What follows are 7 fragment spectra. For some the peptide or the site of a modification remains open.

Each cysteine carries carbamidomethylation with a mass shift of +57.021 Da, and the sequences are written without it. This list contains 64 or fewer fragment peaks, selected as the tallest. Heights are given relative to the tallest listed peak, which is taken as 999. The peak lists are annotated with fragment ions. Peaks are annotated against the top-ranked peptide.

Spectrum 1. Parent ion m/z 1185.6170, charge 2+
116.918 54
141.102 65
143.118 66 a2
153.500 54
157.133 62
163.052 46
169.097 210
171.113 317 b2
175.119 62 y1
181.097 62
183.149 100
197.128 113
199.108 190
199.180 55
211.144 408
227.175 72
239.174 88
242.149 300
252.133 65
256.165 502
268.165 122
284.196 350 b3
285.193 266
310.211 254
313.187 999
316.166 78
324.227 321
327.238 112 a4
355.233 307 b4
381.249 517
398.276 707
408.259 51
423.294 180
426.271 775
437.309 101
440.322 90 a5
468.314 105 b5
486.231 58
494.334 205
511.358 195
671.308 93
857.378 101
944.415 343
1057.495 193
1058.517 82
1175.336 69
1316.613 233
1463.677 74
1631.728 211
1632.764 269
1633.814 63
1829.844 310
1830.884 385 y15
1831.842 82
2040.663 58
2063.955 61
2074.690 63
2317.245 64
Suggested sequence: AVLAIACNDVGCLVREVPEKR picked at isotope +1 (prob. 0.40); AVLAIACN(+0.98)DVGCLVREVPEKR (prob. 0.40)
The extra dalton could be deamidation or an isotope peak.

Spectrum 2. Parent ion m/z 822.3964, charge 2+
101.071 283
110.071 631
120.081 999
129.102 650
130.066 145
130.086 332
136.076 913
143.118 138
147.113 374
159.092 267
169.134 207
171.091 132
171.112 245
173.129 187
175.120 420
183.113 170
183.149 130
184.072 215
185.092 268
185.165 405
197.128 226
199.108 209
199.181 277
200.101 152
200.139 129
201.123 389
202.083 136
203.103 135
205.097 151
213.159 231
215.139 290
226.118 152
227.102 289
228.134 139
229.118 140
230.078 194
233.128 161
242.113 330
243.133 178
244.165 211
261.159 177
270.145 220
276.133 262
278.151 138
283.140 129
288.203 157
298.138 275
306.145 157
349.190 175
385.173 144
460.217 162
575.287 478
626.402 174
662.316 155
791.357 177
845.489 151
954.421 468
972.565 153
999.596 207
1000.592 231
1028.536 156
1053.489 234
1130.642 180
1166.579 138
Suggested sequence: no peptide assigned

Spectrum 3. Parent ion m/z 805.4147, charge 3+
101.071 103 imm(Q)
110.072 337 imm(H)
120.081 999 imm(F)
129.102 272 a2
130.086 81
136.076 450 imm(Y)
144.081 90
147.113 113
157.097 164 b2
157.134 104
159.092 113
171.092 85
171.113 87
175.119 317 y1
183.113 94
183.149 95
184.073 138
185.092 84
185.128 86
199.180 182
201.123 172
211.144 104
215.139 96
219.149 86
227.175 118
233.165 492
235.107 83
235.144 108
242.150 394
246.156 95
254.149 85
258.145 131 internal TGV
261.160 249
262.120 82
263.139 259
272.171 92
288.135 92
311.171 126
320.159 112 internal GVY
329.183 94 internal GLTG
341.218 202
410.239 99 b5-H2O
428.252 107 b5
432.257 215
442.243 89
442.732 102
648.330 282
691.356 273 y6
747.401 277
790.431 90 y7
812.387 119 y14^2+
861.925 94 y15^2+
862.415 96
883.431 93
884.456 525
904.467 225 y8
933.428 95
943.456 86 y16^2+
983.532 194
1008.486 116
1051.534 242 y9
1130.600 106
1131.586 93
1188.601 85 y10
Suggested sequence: VGLTGVYVGYTNHFNVGSLMQR picked at isotope +2 (prob. 0.99)
Modified residues: none | Monoisotopic mass: 2411.2056 Da | Matched intensity: 40% | Organism: Neurospora crassa

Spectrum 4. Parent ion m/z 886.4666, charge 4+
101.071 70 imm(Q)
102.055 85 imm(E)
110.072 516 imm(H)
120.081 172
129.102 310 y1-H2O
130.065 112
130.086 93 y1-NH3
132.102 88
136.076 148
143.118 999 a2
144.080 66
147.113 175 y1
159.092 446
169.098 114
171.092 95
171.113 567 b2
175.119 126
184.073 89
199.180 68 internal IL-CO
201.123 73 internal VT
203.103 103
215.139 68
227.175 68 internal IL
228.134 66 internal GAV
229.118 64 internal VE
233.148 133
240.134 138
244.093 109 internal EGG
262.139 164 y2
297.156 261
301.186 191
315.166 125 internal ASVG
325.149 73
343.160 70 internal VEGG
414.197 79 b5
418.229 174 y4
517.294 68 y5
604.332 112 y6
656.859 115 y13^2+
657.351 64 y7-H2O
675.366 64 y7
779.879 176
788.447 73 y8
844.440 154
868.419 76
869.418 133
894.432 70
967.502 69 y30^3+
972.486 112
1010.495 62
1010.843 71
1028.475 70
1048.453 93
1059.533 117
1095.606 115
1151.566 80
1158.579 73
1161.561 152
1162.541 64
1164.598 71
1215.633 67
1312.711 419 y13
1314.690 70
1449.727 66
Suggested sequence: AVEGGVETGSVTEHAGAVTGLAVHPGEQILASVGVDK picked at isotope +1 (prob. 0.90)
Modified residues: none | Monoisotopic mass: 3540.8060 Da | Matched intensity: 53% | Organism: Neurospora crassa

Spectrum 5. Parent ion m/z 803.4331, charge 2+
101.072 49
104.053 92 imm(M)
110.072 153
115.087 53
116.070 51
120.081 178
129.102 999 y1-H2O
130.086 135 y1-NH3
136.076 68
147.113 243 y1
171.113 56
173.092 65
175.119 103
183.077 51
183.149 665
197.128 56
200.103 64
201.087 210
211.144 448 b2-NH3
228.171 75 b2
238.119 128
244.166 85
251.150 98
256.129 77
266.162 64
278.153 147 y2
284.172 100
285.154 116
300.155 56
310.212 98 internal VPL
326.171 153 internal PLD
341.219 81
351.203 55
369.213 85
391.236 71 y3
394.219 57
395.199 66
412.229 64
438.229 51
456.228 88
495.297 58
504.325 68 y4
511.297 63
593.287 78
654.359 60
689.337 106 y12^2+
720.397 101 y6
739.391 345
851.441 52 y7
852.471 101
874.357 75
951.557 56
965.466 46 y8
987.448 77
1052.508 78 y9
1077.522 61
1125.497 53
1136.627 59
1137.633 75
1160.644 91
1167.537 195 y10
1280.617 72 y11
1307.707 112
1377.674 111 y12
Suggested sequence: KVPLDSNMSELLMK picked at isotope +1 (prob. 0.90)
Modified residues: none | Monoisotopic mass: 1603.8314 Da | Matched intensity: 42% | Organism: Neurospora crassa

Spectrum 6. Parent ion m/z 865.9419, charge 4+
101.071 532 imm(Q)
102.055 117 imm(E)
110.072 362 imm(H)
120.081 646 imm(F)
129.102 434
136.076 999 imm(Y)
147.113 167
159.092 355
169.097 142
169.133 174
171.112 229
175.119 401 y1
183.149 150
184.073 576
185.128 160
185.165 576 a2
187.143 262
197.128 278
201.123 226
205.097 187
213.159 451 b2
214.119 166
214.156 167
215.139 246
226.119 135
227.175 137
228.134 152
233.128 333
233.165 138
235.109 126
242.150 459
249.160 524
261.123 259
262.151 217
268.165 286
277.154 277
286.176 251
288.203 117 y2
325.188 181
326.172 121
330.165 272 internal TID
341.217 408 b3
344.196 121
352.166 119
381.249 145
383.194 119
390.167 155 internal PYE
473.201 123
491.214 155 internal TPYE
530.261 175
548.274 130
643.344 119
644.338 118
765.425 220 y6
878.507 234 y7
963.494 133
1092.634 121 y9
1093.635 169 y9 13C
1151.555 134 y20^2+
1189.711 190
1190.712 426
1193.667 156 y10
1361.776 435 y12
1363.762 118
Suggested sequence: VLQITPYETIDFDHAMSHPATTLINSYIIR picked at isotope +1 (prob. 0.90)
Modified residues: none | Monoisotopic mass: 3458.7544 Da | Matched intensity: 41% | Organism: Neurospora crassa

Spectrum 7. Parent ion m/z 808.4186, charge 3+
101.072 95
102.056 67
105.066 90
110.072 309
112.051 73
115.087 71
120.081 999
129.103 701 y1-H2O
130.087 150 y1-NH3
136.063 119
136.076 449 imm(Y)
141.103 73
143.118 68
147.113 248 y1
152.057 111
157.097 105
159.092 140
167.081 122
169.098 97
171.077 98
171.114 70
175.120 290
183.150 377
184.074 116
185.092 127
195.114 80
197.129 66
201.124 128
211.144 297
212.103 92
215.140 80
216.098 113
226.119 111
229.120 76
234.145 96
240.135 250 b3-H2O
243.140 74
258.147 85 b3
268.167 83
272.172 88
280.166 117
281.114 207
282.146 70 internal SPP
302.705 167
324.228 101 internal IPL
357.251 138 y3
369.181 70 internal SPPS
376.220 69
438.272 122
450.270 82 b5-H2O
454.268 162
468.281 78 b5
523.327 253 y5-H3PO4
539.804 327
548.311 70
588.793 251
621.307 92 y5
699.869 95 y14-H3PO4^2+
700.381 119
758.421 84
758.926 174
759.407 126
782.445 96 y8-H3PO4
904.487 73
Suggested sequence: GSIPLLGSISPPSAYTSATPS(+79.97)PIK picked at isotope +2 (prob. 0.85)
Modified residues: phosphorylation on S21 | Monoisotopic mass: 2420.2240 Da | Matched intensity: 30% | Organism: Neurospora crassa

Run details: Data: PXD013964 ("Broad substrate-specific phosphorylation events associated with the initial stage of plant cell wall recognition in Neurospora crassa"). The sample is from Neurospora crassa. The digestion used trypsin. Mass spectrometer: Q Exactive.